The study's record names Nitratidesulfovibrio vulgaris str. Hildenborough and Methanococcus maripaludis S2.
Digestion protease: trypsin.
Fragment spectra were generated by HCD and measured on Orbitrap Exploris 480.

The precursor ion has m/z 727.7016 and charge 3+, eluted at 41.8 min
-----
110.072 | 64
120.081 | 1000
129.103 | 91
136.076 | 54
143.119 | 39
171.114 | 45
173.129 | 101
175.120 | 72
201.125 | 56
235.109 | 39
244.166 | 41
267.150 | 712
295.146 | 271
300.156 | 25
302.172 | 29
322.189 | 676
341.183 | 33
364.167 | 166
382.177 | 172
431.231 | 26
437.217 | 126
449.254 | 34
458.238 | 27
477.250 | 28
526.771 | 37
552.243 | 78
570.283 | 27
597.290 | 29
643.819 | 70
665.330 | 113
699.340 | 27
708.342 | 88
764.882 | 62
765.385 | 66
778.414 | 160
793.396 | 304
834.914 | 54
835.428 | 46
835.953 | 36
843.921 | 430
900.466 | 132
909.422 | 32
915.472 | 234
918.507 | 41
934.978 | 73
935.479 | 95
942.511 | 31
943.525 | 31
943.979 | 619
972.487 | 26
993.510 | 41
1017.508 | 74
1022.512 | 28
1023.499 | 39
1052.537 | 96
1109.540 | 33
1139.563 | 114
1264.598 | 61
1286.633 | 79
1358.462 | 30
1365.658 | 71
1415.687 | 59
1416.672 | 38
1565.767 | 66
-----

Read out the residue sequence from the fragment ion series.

Precursor neutral mass is 2180.083 Da (m/z 727.7016, charge state 3+).

From the C-terminus, the y series, with water plus one proton (19.018) as its origin:
y1 175.120: +156.102 = R
y2 322.189: +147.069 = F
y3 437.217: +115.028 = D
y4 552.243: +115.026 = D
y5 665.330: +113.087 = L/I
y6 778.414: +113.084 = L/I
y7 915.472: +137.058 = H
y8 1052.537: +137.065 = H
y9 1139.563: +87.026 = S
y10 1286.633: +147.070 = F
y11 1415.687: +129.054 = E
From the final y ion to the whole peptide (MH+): 765.40 = an unread stretch

b-ion ladder, read starting at the N-terminus, from a single proton (1.007):
b2 295.146: +294.139 = a gap consistent with F + F
b3 382.177: +87.031 = S

Joining the ladders at b 382.177 and y 1415.687: 384.23 = an unread stretch

Reading, N- to C-terminus: (294.139 Da)S(384.23 Da)EFSHHLLDDFR (unresolved stretches are given as masses). L stands for leucine or isoleucine, which have the same mass.

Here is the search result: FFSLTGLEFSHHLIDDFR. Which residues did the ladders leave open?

Gap 294.139 -> FF (294.137)
Gap 384.23 -> LTGL (384.237)
The peptide's calculated mass is 2180.069 Da.

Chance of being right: 99%
Identified fragments:
175.120,y1
322.189,y2
437.217,y3
552.243,y4
665.330,y5
778.414,y6
915.472,y7
458.238,y7++
1052.537,y8
526.771,y8++
1139.563,y9
570.283,y9++
1286.633,y10
643.819,y10++
1415.687,y11
708.342,y11++
764.882,y12++
793.396,y13++
843.921,y14++
900.466,y15++
943.979,y16++
1017.508,y17++
295.146,b2
382.177,b3
699.340,y11-H2O++
834.914,y14-H2O++
934.978,y16-H2O++
364.167,b3-H2O
477.250,b4-H2O
267.150,a2
143.119,internal GL-CO
171.114,internal GL
173.129,internal SL-CO
201.125,internal SL
235.109,internal FS
300.156,internal GLE
302.172,internal SLT
110.072,immonium H
120.081,immonium F
765.385,y12++ isotope
935.479,y16-H2O++ isotope